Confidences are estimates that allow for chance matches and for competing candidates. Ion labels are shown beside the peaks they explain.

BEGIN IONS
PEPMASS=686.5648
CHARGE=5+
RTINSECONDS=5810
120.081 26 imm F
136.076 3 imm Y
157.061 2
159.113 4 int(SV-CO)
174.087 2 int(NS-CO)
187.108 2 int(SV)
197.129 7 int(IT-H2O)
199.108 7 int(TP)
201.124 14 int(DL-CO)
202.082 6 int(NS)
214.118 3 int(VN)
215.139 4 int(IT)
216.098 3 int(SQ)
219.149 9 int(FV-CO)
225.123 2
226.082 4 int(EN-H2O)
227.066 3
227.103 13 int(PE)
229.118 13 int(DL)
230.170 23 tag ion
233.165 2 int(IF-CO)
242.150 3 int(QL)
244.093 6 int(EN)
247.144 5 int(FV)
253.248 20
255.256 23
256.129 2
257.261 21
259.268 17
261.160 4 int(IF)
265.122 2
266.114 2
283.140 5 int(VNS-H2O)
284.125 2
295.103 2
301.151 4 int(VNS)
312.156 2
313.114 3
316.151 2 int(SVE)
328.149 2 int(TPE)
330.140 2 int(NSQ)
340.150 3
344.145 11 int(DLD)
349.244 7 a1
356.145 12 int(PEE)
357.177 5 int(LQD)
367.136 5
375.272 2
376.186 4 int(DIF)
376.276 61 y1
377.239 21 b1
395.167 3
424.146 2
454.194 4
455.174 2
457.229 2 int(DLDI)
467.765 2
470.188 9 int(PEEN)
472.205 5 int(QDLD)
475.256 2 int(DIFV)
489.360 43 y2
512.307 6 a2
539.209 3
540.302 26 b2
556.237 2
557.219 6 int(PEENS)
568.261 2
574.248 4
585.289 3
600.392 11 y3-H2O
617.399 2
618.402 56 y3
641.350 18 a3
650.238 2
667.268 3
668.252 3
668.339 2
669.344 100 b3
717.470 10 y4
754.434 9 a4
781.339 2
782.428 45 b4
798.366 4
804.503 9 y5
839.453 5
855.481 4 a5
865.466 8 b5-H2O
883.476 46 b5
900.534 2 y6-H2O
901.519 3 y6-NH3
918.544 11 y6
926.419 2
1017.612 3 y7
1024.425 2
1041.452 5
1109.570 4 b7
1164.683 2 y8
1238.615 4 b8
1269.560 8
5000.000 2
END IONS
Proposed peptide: [TMT6plex]-FYEITPEENSQLQDLDIFVNSVEIK[TMT6plex] - 0.99
PTMs: a TMT 6/10/11-plex tag on the N-terminus and a TMT 6/10/11-plex tag on K25
Chemical formula: C150[13C]8H244N32[15N]2O50
Monoisotopic mass: 3427.7805 Da
Precursor mass error: +2.1 ppm
Bond coverage: 15 of 24
Taxon: Pisum sativum
Measured neutral mass: 3427.788 Da
Order not shown by the fragments: P6-E7, N9-I17

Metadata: Organism: Lathyrus oleraceus subsp. oleraceus. Recorded for this sample: material: seed protein isolate. Peptides were produced with trypsin as the protease. Note that the instrument was Q Exactive.